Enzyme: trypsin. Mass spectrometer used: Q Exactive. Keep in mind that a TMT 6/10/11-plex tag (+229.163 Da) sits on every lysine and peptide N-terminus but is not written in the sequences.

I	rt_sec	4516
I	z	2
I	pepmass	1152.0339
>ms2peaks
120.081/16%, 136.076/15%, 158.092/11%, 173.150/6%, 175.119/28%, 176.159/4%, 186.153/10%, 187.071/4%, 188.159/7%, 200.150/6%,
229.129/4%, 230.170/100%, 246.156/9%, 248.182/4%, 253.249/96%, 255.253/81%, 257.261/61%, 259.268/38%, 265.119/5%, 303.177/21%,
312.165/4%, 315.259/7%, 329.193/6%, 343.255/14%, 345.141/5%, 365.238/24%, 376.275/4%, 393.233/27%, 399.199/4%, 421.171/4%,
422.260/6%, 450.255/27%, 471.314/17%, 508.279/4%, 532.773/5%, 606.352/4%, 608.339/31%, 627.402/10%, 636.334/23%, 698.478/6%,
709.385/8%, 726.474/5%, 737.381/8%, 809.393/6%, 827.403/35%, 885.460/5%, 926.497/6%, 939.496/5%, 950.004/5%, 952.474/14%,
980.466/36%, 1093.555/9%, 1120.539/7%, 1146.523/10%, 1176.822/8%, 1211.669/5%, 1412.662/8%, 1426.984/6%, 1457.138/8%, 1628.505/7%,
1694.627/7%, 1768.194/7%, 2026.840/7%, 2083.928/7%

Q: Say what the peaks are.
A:
120.081,F immonium
136.076,Y immonium
158.092,y1-NH3
175.119,y1
229.129,y2-NH3
230.170,whole tag
246.156,y2
329.193,y3-CH4SO
345.141,internal TGGE
365.238,a1
393.233,b1
421.171,internal GFDT
422.260,a2
450.255,b2
608.339,a3
636.334,b3
709.385,a4
737.381,b4
827.403,y7-CH4SO
952.474,a7
980.466,b7
1093.555,b8
1146.523,y10-CH4SO
1412.662,b11

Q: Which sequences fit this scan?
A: YGWTGGEIGFDTYFSM[Oxidation]AR
How sure: near certain

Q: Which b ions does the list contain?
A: b1, b2, b3, b4, b7, b8 and b11.

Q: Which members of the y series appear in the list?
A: y1 and y2.